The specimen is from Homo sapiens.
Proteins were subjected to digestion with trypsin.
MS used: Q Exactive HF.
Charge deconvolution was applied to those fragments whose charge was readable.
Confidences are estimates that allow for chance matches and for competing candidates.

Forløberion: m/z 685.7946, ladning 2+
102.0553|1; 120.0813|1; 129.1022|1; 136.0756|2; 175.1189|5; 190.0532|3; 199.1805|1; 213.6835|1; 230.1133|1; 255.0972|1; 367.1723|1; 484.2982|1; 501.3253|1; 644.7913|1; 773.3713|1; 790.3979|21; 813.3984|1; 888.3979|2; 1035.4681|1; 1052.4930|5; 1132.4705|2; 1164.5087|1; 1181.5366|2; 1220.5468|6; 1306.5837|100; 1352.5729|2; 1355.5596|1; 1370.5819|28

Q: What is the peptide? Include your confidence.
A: (+42.01)-M(+15.99)EFDC(+57.02)EGLRR
ID confidence: secure, 99%

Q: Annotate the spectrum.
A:
102.0553 imm. E
120.0813 imm. F
175.1189 y1
190.0532 b1
255.0972 b2-64
484.2982 y4-17
501.3253 y4
773.3713 y6-17
790.3979 y6
888.3979 y7-17
1035.4681 y8-17
1052.4930 y8
1132.4705 b9-64
1164.5087 y9-17
1181.5366 y9
1370.5819 precursor

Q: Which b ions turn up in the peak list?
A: b1.

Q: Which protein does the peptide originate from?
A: Ubiquitin-conjugating enzyme E2 variant 3 (UEVLD, Q8IX04), residues 1 to 10.

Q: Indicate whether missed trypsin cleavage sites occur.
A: 1, after R9.

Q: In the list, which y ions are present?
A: y1, y4, y6, y8 and y9.